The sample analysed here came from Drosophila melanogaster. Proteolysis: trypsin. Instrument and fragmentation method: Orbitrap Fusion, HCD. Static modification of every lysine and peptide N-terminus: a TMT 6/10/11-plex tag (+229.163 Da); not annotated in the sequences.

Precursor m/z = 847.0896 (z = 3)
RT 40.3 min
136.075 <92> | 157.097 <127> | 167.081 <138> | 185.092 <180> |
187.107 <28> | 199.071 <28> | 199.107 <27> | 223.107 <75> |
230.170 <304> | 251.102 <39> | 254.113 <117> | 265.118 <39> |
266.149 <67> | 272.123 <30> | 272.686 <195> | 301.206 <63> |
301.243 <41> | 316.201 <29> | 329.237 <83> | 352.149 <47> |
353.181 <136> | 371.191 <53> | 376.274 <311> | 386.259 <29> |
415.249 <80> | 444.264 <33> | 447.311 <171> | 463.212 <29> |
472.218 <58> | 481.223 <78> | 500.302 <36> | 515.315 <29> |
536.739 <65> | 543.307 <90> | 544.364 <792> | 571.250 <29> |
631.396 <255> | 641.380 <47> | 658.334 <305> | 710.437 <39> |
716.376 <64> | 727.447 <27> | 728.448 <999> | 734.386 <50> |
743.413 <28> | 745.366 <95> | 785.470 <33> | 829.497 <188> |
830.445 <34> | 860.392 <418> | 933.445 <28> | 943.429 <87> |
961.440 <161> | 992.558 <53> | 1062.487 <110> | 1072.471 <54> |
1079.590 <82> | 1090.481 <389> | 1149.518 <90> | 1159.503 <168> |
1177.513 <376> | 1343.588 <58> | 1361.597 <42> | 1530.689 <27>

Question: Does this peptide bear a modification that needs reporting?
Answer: No, none.

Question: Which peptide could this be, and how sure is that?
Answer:
1. ANQDSDTESPSVSYTPSPAK 0.99

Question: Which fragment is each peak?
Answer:
| m/z | ion |
|---|---|
| 136.08 | imm(Y) |
| 157.10 | internal-SP-CO |
| 167.08 | internal-SP-H2O |
| 185.09 | internal-SP |
| 187.11 | internal-SV |
| 199.11 | internal-TP |
| 223.11 | internal-SY-CO |
| 230.17 | intact tag |
| 251.10 | internal-SY |
| 254.11 | internal-SPS-H2O |
| 265.12 | internal-YT |
| 272.12 | internal-SPS |
| 272.69 | y3²⁺ |
| 301.21 | b1 |
| 316.20 | y4²⁺ |
| 352.15 | internal-SYT |
| 353.18 | internal-PSPA |
| 371.19 | internal-SPSV |
| 376.27 | y1 |
| 415.25 | b2 |
| 447.31 | y2 |
| 515.32 | a3 |
| 543.31 | b3 |
| 544.36 | y3 |
| 631.40 | y4 |
| 658.33 | b4 |
| 710.44 | y5-H2O |
| 728.45 | y5 |
| 745.37 | b5 |
| 829.50 | y6 |
| 860.39 | b6 |
| 933.45 | a7 |
| 943.43 | b7-H2O |
| 961.44 | b7 |
| 992.56 | y7 |
| 1062.49 | a8 |
| 1072.47 | b8-H2O |
| 1079.59 | y8 |
| 1090.48 | b8 |
| 1149.52 | a9 |
| 1159.50 | b9-H2O |
| 1177.51 | b9 |
| 1343.59 | b11-H2O |
| 1361.60 | b11 |

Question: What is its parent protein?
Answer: Reticulon-like protein (Rtnl1, E1JHT6), residues 227 to 246; the same sequence is also encoded elsewhere (other genes: 1).

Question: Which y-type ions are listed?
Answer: y1, y2, y3, y4, y5, y6, y7 and y8.

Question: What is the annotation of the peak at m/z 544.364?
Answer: The peak at m/z 544.364 is y3: the last 3 residues (PAK), charge 1+.

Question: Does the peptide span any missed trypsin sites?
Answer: Missed cleavages: none.